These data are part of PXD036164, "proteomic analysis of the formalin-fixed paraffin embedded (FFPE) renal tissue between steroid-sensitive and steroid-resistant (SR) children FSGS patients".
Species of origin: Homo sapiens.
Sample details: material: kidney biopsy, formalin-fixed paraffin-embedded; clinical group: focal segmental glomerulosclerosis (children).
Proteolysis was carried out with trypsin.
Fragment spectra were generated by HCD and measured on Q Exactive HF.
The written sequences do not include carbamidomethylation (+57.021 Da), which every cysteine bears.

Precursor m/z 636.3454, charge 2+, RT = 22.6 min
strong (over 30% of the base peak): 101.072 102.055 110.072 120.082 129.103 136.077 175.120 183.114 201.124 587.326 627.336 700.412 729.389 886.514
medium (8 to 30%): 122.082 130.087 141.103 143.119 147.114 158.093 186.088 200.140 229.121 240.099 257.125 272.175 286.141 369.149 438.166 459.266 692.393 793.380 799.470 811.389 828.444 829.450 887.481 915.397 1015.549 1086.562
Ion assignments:
y1 +R	175.12
y4 +NGL	459.27
y5 +Q	587.33
y6 +L	700.41
y7 +V	799.47
y8 +S	886.51
y9 +E	1015.55
b2 +QG	186.09
b3 +A	257.13
b3-NH3	240.10
a1	101.07
a2	158.09
precursor-H2O++	627.34
immonium E	102.06
Proposed peptide: QGAESVLQNGLR - 99%
Mass error: +10.4 ppm
Intensity explained: 43%
Cleavages seen: 8 of 11
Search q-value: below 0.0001
Source protein: Sodium-coupled monocarboxylate transporter 2 (SLC5A12, Q1EHB4)
Residues: 580-591
Observed mass: 1270.676 Da